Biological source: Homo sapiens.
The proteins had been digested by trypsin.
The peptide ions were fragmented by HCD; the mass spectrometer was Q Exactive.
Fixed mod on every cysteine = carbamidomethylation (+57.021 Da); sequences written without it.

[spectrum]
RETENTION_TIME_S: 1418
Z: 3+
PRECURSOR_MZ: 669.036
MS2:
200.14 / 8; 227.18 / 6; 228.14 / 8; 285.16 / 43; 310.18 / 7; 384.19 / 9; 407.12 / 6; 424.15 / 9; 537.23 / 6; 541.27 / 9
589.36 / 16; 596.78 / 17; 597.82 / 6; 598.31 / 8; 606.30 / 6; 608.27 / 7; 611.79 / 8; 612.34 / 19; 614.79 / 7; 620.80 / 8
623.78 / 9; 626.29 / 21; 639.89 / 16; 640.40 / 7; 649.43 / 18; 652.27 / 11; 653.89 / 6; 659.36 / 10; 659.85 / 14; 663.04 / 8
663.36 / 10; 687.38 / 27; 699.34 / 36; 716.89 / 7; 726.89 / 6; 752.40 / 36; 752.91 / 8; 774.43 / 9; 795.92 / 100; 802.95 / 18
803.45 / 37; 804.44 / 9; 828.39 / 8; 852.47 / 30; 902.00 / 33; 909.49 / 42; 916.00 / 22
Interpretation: GLNISAVRLPREPSNPER
Reliability: very likely, 90%
Alternatives: nothing close
Modifications: none
Elemental formula: C85H145N29O27
Theoretical neutral mass: 2004.0865 Da
Share of listed intensity explained: 58%
Bonds covered: 9 of 17
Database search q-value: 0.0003
Protein match: Eukaryotic translation initiation factor 4B (EIF4B, P23588)
Residues: 118-135
Measured neutral mass: 2004.086 Da
Residues the ladder does not order: G1-L2, S5-R8, P10-R11, P13-N15, P16-E17
Peak identities: y6 699.34 | y7 828.39 | y9^2 541.27 | y10^2 597.82 | y14^2 804.44 | y16^3 612.34 | b3 285.16 | b11^2 589.36 | b12^2 653.89 | b15^2 802.95 | b17^2 916.00 | y3-NH3 384.19 | y12-NH3^2 716.89 | y13-NH3^2 752.40 | y14-NH3^2 795.92 | y15-NH3^2 852.47 | y16-NH3^2 909.49 | p-H2O^3 663.04 | p-NH3^3 663.36 | internal LN-CO 200.14 | internal LN 228.14